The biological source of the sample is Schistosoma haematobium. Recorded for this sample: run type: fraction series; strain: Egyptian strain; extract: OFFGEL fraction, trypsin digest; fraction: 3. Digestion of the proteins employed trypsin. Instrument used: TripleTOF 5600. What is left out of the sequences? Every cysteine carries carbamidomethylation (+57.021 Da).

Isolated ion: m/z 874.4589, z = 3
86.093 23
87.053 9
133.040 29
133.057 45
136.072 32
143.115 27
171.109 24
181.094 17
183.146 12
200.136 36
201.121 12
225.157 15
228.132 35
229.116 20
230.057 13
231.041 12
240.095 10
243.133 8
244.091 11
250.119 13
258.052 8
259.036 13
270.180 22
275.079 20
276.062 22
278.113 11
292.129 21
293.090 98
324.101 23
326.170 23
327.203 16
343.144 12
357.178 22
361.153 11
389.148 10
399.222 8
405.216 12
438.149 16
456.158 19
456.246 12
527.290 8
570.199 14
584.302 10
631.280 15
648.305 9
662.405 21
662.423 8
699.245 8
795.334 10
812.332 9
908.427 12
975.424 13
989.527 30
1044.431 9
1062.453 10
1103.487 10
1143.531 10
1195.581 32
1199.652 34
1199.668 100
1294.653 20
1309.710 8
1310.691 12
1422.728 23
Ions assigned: 662.41 y5; 1195.58 b12; 1199.65 y10; 1294.65 b13; 1309.71 y11-H2O; 1310.69 y11-NH3
Candidate peptides: {"VSTPSGTHEDAIVQPIDPDQFVIR": "60%"}